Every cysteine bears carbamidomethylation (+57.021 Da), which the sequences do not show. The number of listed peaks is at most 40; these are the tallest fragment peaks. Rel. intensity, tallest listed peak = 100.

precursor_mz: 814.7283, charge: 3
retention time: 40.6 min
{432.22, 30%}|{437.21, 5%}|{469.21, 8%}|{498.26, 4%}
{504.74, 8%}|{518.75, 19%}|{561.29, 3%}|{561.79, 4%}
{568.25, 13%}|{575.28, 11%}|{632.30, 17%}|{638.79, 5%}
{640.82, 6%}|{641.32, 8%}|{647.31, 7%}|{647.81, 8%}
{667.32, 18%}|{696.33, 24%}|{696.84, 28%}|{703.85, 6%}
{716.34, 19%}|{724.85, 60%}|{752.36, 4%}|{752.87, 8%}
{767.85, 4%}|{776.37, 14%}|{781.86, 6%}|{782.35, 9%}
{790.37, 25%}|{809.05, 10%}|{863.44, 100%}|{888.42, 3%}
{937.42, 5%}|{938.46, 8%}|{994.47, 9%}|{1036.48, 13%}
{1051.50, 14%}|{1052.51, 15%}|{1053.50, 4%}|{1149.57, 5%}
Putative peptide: GDFHHITEVINQGMPVVMFDR
Probability: 99%
Modifications: none
Mass error: +0.4 ppm
Intensity explained: 86%
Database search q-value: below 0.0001
Residues whose order the peaks leave open: G1-E8, P15-V16, F19-R21
Annotated peaks: y(7)(2+) (432.22); y(3) (437.21); b(8)(2+) (469.21); b(9)(2+) (518.75); y(4) (568.25); b(10)(2+) (575.28); b(11)(2+) (632.30); y(11)-NH3(2+) (638.79); y(11)(2+) (647.31); y(11)(2+) iso1 (647.81); y(5) (667.32); b(12)(2+) (696.33); b(12)(2+) iso1 (696.84); y(12)(2+) (703.85); b(13)-NH3(2+) (716.34); b(13)(2+) (724.85); b(14)-NH3(2+) (781.86); b(14)(2+) (790.37); prec-NH3(3+) (809.05); y(7) (863.44); b(16)(2+) (888.42); b(8) (937.42); y(8) (994.47); b(9) (1036.48); y(9) (1051.50); y(9) iso1 (1052.51); y(18)-NH3(2+) (1053.50); b(10) (1149.57)

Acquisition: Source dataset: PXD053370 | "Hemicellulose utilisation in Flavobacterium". The sample analysed here came from Flavobacterium sp. F52. Conditions of this sample: strain: DSM2064 (UW101); material: whole cells; medium: minimal A medium with xyloglucan. Protease: trypsin. What were the spectra measured on? Orbitrap Fusion.